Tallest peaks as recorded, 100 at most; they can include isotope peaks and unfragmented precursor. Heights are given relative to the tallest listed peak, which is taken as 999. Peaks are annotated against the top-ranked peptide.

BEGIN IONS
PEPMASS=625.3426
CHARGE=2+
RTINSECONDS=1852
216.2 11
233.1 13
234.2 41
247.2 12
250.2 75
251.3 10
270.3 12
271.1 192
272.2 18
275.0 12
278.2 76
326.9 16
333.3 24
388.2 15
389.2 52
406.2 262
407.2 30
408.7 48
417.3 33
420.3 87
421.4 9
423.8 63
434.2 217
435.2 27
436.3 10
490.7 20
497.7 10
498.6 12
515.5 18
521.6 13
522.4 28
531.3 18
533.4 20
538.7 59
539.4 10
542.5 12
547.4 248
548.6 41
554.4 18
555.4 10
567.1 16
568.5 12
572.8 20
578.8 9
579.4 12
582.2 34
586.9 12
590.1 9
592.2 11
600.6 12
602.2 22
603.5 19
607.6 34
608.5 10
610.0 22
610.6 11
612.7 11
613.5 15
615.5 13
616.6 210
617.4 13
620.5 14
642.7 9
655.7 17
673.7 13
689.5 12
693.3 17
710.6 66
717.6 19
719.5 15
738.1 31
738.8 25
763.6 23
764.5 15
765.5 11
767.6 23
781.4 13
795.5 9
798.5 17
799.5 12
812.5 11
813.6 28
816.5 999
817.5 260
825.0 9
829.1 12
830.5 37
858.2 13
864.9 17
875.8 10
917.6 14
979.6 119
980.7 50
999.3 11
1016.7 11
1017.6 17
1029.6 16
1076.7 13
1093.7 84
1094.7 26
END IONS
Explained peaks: 234.2: y2, 333.3: y3, 420.3: y4, 816.5: y8, 408.7: y8^2, 979.6: y9, 1093.7: y10, 547.4: y10^2, 271.1: b3, 434.2: b4, 830.5: b8, 417.3: b4-NH3, 406.2: a4, 616.6: parent-H2O^2, 421.4: y4 13C, 435.2: b4 13C, 817.5: y8 13C, 980.7: y9 13C, 1094.7: y10 13C
Hits:
  GVNYPVSLSVSK [very high]
PTMs: none | Formula: C56H92N14O18 | Monoisotopic mass: 1248.6714 Da | Intensity explained: 65% | Cleavages seen: 6 of 11 | Protein: Uncharacterized protein (Tb04.1D20.370, Q57Y20) | Protein positions: 548-559 | Neutral mass: 1248.671 Da | Order not shown by the fragments: G1-V2, P5-L8, S11-K12

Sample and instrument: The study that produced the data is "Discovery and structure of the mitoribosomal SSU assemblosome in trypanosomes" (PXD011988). The sample comes from Trypanosoma brucei brucei TREU927. Sample conditions: strain: TREU927; material: affinity-purified mitoribosomal small subunit assembly intermediate. The protein sample was treated with trypsin for digestion. MS/MS acquired on LTQ Orbitrap Elite. Fragment tolerance: 0.5 m/z.